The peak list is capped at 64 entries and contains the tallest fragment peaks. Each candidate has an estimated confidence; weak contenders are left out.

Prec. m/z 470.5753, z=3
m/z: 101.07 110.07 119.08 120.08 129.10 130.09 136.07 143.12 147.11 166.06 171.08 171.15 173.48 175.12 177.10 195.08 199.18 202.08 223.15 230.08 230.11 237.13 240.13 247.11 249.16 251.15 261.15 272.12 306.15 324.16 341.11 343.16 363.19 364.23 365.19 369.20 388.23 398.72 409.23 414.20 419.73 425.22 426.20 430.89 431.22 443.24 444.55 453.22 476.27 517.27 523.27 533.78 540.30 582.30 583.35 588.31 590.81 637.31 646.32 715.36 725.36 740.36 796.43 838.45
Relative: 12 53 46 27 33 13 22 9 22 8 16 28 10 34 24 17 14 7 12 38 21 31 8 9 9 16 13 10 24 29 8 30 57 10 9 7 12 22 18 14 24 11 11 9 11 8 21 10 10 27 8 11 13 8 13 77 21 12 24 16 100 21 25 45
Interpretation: TQNDIIHAENVR
Chance of being right: 99%
Competing matches: -
Elemental formula: C58H96N20O21 | Calculated monoisotopic mass: 1408.7059 Da | Precursor mass error: -1.3 ppm | Matched intensity: 42% | Bond coverage: 9 of 11 | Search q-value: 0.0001 | Measured neutral mass: 1408.704 Da | Order not fixed by the main ion series: T1-Q2, N10-V11
Annotated peaks: [(725.36, "y6"), (588.31, "y5"), (363.19, "y6 2+"), (110.07, "imm H"), (838.45, "y7"), (175.12, "y1"), (343.16, "int(NDI)"), (517.27, "y4"), (646.32, "y11-NH3 2+"), (419.73, "y7 2+"), (230.11, "b2"), (590.81, "y10 2+"), (388.23, "y3"), (101.07, "imm Q"), (533.78, "y9 2+"), (476.27, "y8 2+"), (364.23, "int(IIH)")]

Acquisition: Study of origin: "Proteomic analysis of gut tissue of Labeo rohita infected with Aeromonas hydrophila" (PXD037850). Sample from Labeo rohita. Experimental condition: material: intestine tissue; treatment: vehicle (PBS injection); time: 48 hours post infection. Proteins were cut into peptides with trypsin. The measurements used Orbitrap Fusion as the mass spectrometer and HCD for fragmentation.